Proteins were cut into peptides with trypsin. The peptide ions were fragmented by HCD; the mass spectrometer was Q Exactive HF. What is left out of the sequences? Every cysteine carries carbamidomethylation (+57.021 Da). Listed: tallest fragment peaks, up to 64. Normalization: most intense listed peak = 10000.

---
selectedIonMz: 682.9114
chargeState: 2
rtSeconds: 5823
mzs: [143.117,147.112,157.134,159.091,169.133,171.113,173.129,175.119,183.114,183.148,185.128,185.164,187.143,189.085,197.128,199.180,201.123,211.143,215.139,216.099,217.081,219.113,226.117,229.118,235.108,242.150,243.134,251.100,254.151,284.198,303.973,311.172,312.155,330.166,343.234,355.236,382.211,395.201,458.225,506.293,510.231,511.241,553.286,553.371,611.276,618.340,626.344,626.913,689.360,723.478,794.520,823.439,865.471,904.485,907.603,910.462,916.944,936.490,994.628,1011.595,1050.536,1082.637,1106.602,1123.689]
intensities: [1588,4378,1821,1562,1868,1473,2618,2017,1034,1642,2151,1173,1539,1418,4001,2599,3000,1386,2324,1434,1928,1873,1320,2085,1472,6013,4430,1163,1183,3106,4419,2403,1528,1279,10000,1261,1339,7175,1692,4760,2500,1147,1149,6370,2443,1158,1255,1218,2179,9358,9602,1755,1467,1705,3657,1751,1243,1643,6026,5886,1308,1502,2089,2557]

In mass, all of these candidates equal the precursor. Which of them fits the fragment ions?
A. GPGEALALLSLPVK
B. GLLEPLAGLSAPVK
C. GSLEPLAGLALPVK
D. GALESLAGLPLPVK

GALESLAGLPLPVK, candidate D.

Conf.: very strong
Marked peaks: 147.112 = y1+, 242.150 = b3+, 312.155 = LES-H2O internal, 330.166 = LES internal, 343.234 = y3+, 355.236 = LAGL internal, 458.225 = b5+, 553.371 = y5+, 723.478 = y7+, 794.520 = y8+, 907.603 = y9+, 994.628 = y10+